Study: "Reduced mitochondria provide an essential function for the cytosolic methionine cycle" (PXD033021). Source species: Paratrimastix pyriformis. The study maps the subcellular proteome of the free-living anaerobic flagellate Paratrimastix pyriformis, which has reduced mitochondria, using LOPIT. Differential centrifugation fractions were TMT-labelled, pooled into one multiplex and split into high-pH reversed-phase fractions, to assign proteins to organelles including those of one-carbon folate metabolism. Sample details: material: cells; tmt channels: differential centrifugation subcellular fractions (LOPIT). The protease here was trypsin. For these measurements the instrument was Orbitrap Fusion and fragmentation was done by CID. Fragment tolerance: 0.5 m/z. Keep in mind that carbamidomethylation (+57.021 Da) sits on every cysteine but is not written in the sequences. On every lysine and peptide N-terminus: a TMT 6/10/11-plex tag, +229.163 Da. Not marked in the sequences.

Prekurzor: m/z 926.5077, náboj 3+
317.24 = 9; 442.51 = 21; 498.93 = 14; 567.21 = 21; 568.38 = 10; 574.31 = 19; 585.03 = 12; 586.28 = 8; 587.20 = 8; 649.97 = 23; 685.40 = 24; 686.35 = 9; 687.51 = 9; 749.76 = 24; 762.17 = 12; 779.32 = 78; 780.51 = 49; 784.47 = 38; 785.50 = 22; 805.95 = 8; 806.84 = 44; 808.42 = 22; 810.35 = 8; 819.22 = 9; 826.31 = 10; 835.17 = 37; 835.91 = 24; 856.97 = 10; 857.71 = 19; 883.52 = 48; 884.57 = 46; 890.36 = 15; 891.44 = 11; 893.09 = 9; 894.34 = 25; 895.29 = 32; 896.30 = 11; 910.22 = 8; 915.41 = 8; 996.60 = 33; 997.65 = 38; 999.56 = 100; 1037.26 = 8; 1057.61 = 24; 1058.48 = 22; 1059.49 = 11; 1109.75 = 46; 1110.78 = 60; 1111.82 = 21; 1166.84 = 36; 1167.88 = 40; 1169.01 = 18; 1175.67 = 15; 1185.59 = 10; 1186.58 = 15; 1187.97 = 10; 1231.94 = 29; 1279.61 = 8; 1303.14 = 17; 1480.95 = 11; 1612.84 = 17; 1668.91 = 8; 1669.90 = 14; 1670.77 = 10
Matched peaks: [(317.24, "y3+"), (567.21, "y5+"), (779.32, "y7+"), (894.34, "y8+"), (1057.61, "y9+"), (1185.59, "y10+"), (649.97, "y11++"), (806.84, "y14++"), (1668.91, "y15+"), (835.17, "y15++"), (997.65, "y18++"), (685.40, "b4+"), (784.47, "b5+"), (883.52, "b6+"), (442.51, "b6++"), (996.60, "b7+"), (498.93, "b7++"), (1109.75, "b8+"), (1166.84, "b9+"), (568.38, "y5+ isotope"), (686.35, "b4+ isotope"), (780.51, "y7+ isotope"), (785.50, "b5+ isotope")]
Proposed sequence: IENVVVLLGPTDLQYDPDHIAAR
Chance of being right: 99%
Formula: C122[13C]4H202N31[15N]O38
Intensity explained: 47%